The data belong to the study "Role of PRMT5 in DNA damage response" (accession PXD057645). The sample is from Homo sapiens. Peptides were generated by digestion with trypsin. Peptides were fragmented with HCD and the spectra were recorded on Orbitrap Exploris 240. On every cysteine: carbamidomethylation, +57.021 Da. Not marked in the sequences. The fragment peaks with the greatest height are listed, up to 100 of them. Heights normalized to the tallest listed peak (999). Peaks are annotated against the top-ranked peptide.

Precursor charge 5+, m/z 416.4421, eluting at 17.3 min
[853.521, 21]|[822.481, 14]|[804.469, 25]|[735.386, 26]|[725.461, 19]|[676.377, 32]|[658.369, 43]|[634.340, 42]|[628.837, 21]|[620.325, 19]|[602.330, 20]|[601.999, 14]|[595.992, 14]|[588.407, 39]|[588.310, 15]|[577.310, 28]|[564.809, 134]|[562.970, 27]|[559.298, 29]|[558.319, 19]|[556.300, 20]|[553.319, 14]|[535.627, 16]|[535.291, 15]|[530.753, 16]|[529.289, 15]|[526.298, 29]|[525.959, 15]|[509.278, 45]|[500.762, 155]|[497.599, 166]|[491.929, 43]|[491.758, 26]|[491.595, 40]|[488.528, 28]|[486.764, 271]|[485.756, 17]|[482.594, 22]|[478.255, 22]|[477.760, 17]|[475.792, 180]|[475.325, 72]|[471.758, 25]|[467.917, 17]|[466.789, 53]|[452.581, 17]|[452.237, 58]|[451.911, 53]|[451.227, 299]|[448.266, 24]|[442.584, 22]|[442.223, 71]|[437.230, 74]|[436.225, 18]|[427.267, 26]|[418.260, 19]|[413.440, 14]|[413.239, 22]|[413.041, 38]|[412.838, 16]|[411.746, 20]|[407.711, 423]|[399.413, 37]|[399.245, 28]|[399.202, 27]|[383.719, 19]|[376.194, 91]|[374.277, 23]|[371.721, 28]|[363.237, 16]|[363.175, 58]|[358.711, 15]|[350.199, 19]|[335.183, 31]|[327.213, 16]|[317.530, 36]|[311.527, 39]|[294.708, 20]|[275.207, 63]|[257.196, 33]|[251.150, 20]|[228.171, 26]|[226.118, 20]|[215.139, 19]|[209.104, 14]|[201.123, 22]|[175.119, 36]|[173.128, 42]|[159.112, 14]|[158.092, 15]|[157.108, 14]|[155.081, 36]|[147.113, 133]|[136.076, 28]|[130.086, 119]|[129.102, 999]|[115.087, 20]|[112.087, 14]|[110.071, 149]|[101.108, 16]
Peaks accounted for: Imm-K 101.108; Imm-H 110.071; Imm-R-NH3 112.087; y1-H2O 129.102; y1-NH3 130.086; y1 147.113; internal-PG 155.081; y4 3+ 159.112; internal-TV-CO 173.128; internal-TV 201.123; internal-AH 209.104; internal-LT 215.139; internal-PGA 226.118; internal-VK 228.171; internal-HL 251.150; y2-H2O 257.196; y2 275.207; y5 2+ 294.708; y9 3+ 317.530; b3 327.213; b6 2+ 350.199; internal-PGAH 363.175; y6 2+ 363.237; y3 374.277; b7-NH3 2+ 399.202; b7 2+ 407.711; precursor-H2O 5+ 412.838; precursor-NH3 5+ 413.041; precursor-NH3 5+ 13C 413.239; precursor-NH3 5+ 13C2 413.440; y8-H2O 2+ 418.260; y8 2+ 427.267; b8-H2O 2+ 442.223; b8 2+ 451.227; b13 3+ 451.911; y9-H2O 2+ 466.789; y4 475.325; y9 2+ 475.792; b9-H2O 2+ 491.758; b14 3+ 497.599; b9 2+ 500.762; b15 3+ 535.291; b15 3+ 13C 535.627; b5-NH3 553.319; b10-NH3 2+ 556.300; b10 2+ 564.809; internal-PGAHLT 577.310; y5 588.407; b17 3+ 601.999; b17 3+ 13C 602.330; y6 725.461; y8 853.521
Call: RAVSREDSVKPGAHLTVKK
Est. probability: 99%
Elemental formula: C89H156N30O27 | Calculated mass: 2077.1756 Da | Explained intensity: 71% | Bonds covered: 13 of 18 | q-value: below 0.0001 | Taxon: Homo sapiens